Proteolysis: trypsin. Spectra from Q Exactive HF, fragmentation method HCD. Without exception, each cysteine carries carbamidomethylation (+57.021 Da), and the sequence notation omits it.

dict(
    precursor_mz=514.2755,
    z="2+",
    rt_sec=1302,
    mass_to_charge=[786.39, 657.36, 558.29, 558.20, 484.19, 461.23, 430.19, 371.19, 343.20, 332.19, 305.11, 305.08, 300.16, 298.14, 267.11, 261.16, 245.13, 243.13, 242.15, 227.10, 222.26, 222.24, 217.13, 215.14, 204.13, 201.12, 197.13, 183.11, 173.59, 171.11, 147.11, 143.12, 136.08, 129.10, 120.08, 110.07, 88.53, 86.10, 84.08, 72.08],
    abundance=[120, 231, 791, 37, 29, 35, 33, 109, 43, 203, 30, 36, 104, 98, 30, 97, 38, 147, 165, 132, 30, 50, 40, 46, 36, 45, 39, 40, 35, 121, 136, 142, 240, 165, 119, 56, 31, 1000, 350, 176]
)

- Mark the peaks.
  147.11,y1
204.13,y2
261.16,y3
332.19,y4
461.23,y5
558.29,y6
657.36,y7
786.39,y8
242.15,b3
371.19,b4
129.10,y1-18
343.20,a4
143.12,int GL-28
171.11,int GL
197.13,int VP
215.14,int LE-28
227.10,int PE
243.13,int LE
298.14,int PEA
300.16,int GLE
72.08,immonium V
84.08,immonium K-17
86.10,immonium L/I

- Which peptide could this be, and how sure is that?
  AGLEVPEAGGK, probability 0.99

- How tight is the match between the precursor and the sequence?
  The computed m/z is 514.2746; the error is therefore +1.8 ppm.

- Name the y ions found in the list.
  y1, y2, y3, y4, y5, y6, y7 and y8.

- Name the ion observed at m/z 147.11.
  m/z: 147.11 | Ion: y1 | Description: the last residue (K), charge 1+